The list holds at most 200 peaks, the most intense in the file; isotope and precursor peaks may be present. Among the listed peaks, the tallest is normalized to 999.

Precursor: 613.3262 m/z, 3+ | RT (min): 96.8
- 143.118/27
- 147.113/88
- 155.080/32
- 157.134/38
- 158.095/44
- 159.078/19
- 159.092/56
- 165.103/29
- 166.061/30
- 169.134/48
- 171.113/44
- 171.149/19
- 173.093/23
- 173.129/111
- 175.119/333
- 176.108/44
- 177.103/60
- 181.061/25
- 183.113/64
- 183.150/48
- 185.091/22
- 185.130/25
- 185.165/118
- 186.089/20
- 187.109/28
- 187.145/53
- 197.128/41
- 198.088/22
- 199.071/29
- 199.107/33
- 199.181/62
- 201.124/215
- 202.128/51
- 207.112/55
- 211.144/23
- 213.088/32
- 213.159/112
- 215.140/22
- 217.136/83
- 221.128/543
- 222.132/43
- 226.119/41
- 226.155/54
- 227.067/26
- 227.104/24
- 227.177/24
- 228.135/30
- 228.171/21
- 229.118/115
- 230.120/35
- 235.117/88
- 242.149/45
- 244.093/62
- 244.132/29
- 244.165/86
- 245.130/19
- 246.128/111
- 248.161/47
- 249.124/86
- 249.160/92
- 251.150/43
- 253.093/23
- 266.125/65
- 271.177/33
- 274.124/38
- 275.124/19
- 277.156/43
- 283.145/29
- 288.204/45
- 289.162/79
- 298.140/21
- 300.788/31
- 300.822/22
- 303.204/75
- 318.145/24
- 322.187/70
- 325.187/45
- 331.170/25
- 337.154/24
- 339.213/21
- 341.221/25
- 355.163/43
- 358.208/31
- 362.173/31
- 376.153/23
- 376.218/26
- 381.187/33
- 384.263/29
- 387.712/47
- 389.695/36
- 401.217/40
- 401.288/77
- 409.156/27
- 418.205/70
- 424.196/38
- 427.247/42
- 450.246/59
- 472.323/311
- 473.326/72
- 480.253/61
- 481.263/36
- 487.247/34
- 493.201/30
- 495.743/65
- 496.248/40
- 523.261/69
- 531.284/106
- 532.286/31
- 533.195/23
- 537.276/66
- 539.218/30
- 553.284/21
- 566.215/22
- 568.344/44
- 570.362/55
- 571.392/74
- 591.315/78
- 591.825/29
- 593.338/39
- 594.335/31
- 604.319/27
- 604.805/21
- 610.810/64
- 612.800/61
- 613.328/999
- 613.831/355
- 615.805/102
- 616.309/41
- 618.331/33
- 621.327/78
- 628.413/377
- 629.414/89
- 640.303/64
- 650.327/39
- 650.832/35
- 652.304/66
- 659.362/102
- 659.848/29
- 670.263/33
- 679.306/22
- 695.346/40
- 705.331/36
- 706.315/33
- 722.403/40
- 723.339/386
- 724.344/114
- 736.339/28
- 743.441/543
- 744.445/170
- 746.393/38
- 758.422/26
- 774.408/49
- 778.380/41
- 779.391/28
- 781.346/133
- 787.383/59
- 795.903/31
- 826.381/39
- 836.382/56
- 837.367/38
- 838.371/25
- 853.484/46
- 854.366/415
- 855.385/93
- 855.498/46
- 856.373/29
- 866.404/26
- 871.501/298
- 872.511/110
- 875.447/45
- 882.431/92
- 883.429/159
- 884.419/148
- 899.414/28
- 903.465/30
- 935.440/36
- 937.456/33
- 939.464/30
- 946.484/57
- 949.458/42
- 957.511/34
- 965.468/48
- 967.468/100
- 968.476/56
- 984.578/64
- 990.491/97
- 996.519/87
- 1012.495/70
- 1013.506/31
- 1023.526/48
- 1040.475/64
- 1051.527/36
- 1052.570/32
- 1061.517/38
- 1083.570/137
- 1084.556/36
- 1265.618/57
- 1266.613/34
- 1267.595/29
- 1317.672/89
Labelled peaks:
613.328: precursor+++
743.441: y7+
723.339: b7+
628.413: y6+
175.119: y1+
472.323: y4+
871.501: y8+
744.445: y7+ iso1
724.344: b7+ iso1
872.511: y8+ iso1
967.468: b9+
629.414: y6+ iso1
401.288: y3+
571.392: y5+
473.326: y4+ iso1
322.187: b3+
537.276: b5+
984.578: y9+
450.246: b4+
968.476: b9+ iso1
853.484: y8-H2O+
288.204: y2+
158.095: y1-NH3+
949.458: b9-H2O+
427.247: y8-H2O++
695.346: a7+
424.196: internal-AHQS
157.134: a2+
705.331: b7-H2O+
271.177: y2-NH3+
706.315: b7-NH3+
362.173: b7++
228.135: internal-GVA
384.263: y3-NH3+
185.130: b2+
Leading candidate: LAHQSGEMLQDGVALIR [0.99]
Mods: none; Molecular formula: C78H132N24O25S; Calculated monoisotopic mass: 1836.9516 Da; Error: +2.8 ppm; Bonds covered: 14 of 16; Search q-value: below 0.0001; Protein's organism: Rattus norvegicus; Observed mass: 1836.957 Da

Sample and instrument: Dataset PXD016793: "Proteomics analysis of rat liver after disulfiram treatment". Organism(s): Rattus norvegicus. Sample conditions: strain: Sprague-Dawley; material: liver; treatment: disulfiram; dose: 100 mg/kg body weight; medium: standard diet; time: 12 weeks. Protease used: trypsin. Tandem mass spectra were obtained on Q Exactive by means of HCD fragmentation.